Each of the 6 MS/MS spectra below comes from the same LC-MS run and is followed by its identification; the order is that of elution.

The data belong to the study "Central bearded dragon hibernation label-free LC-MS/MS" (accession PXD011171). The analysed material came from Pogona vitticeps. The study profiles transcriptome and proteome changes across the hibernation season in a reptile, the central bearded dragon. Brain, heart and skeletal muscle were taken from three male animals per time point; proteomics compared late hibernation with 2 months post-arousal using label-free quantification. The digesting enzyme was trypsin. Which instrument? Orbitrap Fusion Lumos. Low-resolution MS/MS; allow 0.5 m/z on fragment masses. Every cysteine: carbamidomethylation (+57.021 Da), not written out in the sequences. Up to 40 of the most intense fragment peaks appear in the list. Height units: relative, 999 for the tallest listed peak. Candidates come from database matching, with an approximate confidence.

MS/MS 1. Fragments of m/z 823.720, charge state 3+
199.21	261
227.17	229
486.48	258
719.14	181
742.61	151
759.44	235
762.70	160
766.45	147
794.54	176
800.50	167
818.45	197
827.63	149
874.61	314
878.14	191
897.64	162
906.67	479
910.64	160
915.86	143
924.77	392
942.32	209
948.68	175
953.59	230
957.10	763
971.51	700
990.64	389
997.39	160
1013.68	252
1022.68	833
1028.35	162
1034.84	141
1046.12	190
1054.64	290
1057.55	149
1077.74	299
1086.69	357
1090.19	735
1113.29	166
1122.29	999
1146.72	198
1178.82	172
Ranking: {"ILAQMTGTEYM(+15.99)QDPDEDALRR": "99%"}
Calculated monoisotopic mass: 2468.1312 Da
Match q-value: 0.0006
Observed mass: 2468.138 Da
Assignments:
199.21	261	a2
227.17	229	b2
486.48	258	y8²⁺
719.14	181	?
742.61	151	?
759.44	235	y6
762.70	160	y12²⁺
766.45	147	?
794.54	176	?
800.50	167	?
818.45	197	?
827.63	149	y13²⁺
874.61	314	y7
878.14	191	y14²⁺
897.64	162	y15-H2O²⁺
906.67	479	y15²⁺
910.64	160	?
915.86	143	?
924.77	392	?
942.32	209	?
948.68	175	?
953.59	230	y8-H2O
957.10	763	y16²⁺
971.51	700	y8
990.64	389	?
997.39	160	?
1013.68	252	b18²⁺ or y17-H2O²⁺
1022.68	833	y17²⁺
1028.35	162	?
1034.84	141	?
1046.12	190	?
1054.64	290	?
1057.55	149	?
1077.74	299	y18-H2O²⁺
1086.69	357	y18²⁺
1090.19	735	?
1113.29	166	?
1122.29	999	y19²⁺
1146.72	198	?
1178.82	172	y20²⁺

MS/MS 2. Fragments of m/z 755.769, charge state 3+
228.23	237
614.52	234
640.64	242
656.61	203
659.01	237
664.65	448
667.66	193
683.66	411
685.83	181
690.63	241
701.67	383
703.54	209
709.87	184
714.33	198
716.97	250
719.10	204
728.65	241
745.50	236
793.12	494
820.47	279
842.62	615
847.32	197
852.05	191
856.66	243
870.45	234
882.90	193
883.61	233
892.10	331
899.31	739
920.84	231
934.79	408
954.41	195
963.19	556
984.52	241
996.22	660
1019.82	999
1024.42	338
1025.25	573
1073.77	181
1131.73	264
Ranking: {"VQIQIVGDDLTVTNPKRIQK": "90%"}
Calculated monoisotopic mass: 2264.2852 Da
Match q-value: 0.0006
Observed mass: 2264.285 Da
Assignments:
228.23	237	b2
614.52	234	?
640.64	242	?
656.61	203	?
659.01	237	?
664.65	448	b18³⁺
667.66	193	?
683.66	411	?
685.83	181	?
690.63	241	?
701.67	383	?
703.54	209	?
709.87	184	?
714.33	198	?
716.97	250	?
719.10	204	?
728.65	241	?
745.50	236	?
793.12	494	y14²⁺
820.47	279	?
842.62	615	y15²⁺
847.32	197	?
852.05	191	?
856.66	243	?
870.45	234	?
882.90	193	?
883.61	233	y7
892.10	331	?
899.31	739	y16²⁺
920.84	231	?
934.79	408	?
954.41	195	?
963.19	556	y17²⁺
984.52	241	y8
996.22	660	b18²⁺
1019.82	999	y18²⁺
1024.42	338	?
1025.25	573	?
1073.77	181	?
1131.73	264	?

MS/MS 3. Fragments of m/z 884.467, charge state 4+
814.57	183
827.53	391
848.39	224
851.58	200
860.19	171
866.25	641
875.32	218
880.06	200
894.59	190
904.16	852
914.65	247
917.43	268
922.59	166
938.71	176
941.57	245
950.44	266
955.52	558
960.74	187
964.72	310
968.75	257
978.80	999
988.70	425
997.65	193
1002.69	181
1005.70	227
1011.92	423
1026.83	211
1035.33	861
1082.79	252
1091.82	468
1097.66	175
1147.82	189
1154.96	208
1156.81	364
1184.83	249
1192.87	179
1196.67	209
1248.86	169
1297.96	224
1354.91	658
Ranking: {"WNTEDKVSHVSTGGGASLELLEGKVLPGVAALSNV": "90%"}
Calculated monoisotopic mass: 3533.8366 Da
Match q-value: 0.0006
Observed mass: 3533.839 Da
Assignments:
814.57	183	?
827.53	391	y9
848.39	224	b17-H2O²⁺
851.58	200	?
860.19	171	?
866.25	641	?
875.32	218	?
880.06	200	precursor-H2O⁴⁺
894.59	190	?
904.16	852	?
914.65	247	?
917.43	268	?
922.59	166	y10-H2O
938.71	176	?
941.57	245	?
950.44	266	?
955.52	558	y19²⁺
960.74	187	?
964.72	310	?
968.75	257	?
978.80	999	b19²⁺
988.70	425	?
997.65	193	?
1002.69	181	?
1005.70	227	?
1011.92	423	b30³⁺
1026.83	211	?
1035.33	861	b20²⁺ or b31³⁺
1082.79	252	?
1091.82	468	b21²⁺
1097.66	175	b9
1147.82	189	?
1154.96	208	?
1156.81	364	?
1184.83	249	b23²⁺
1192.87	179	?
1196.67	209	b10
1248.86	169	b24²⁺
1297.96	224	?
1354.91	658	b26²⁺

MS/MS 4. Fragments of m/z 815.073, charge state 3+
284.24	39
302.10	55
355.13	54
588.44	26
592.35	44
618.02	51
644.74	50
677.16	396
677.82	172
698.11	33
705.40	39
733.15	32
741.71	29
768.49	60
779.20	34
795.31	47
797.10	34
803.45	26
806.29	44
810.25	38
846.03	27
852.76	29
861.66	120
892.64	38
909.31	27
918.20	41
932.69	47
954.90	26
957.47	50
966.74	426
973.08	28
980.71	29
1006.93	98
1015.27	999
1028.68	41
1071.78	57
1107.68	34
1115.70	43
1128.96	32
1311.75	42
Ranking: {"EGDLPPLWWDYVTRSRENPI": "99%"}
Calculated monoisotopic mass: 2442.1968 Da
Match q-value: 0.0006
Observed mass: 2442.197 Da
Assignments:
284.24	39	?
302.10	55	b3
355.13	54	?
588.44	26	?
592.35	44	?
618.02	51	y10²⁺
644.74	50	?
677.16	396	y16³⁺
677.82	172	b11-H2O²⁺
698.11	33	?
705.40	39	?
733.15	32	?
741.71	29	?
768.49	60	y12²⁺
779.20	34	?
795.31	47	?
797.10	34	?
803.45	26	?
806.29	44	?
810.25	38	?
846.03	27	?
852.76	29	?
861.66	120	y13²⁺
892.64	38	?
909.31	27	?
918.20	41	y14²⁺
932.69	47	?
954.90	26	?
957.47	50	?
966.74	426	y15²⁺
973.08	28	?
980.71	29	?
1006.93	98	y16-NH3²⁺
1015.27	999	y16²⁺
1028.68	41	?
1071.78	57	?
1107.68	34	?
1115.70	43	?
1128.96	32	?
1311.75	42	?

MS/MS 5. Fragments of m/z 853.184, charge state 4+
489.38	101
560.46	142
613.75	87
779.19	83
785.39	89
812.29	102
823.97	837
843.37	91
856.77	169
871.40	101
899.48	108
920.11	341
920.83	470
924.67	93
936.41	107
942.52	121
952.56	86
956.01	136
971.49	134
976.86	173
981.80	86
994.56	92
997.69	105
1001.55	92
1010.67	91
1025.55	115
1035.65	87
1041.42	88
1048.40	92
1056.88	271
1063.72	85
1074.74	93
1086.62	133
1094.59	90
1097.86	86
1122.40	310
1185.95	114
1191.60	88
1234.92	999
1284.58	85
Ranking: {"TSFYSQEVPQMCIPGKIEEVVLEARTIER": "99%"}
Calculated monoisotopic mass: 3408.7058 Da
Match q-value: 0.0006
Observed mass: 3408.707 Da
Assignments:
489.38	101	?
560.46	142	?
613.75	87	?
779.19	83	y13²⁺
785.39	89	?
812.29	102	?
823.97	837	?
843.37	91	b7 or y14²⁺
856.77	169	?
871.40	101	?
899.48	108	?
920.11	341	y16²⁺
920.83	470	?
924.67	93	?
936.41	107	?
942.52	121	b8
952.56	86	?
956.01	136	?
971.49	134	y25³⁺
976.86	173	y17²⁺
981.80	86	?
994.56	92	?
997.69	105	?
1001.55	92	?
1010.67	91	?
1025.55	115	?
1035.65	87	?
1041.42	88	?
1048.40	92	?
1056.88	271	y18²⁺
1063.72	85	?
1074.74	93	y27³⁺
1086.62	133	y9
1094.59	90	?
1097.86	86	?
1122.40	310	y19²⁺
1185.95	114	y10
1191.60	88	?
1234.92	999	y21²⁺
1284.58	85	y22²⁺

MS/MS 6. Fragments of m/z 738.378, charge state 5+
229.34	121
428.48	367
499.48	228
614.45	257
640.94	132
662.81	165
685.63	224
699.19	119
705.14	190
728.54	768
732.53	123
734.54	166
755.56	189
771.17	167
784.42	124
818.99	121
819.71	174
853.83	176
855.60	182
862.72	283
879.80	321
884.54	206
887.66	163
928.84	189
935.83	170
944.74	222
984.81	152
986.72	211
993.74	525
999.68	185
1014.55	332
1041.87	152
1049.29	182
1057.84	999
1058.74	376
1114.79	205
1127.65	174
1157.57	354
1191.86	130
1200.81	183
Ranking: {"VEPTHKSKIVEFLQSFDEITAMTGDGVNDAPALK": "90%"}
Calculated monoisotopic mass: 3686.8502 Da
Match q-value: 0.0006
Observed mass: 3686.854 Da
Assignments:
229.34	121	b2
428.48	367	y4
499.48	228	y5
614.45	257	y6
640.94	132	?
662.81	165	?
685.63	224	?
699.19	119	?
705.14	190	?
728.54	768	y7
732.53	123	?
734.54	166	?
755.56	189	?
771.17	167	?
784.42	124	?
818.99	121	b14²⁺
819.71	174	?
853.83	176	?
855.60	182	?
862.72	283	b15²⁺
879.80	321	?
884.54	206	y9
887.66	163	?
928.84	189	?
935.83	170	?
944.74	222	?
984.81	152	b17-H2O²⁺
986.72	211	?
993.74	525	b17²⁺
999.68	185	y10
1014.55	332	?
1041.87	152	?
1049.29	182	b18-H2O²⁺
1057.84	999	?
1058.74	376	?
1114.79	205	b19²⁺
1127.65	174	?
1157.57	354	y12
1191.86	130	b21-H2O²⁺
1200.81	183	b21²⁺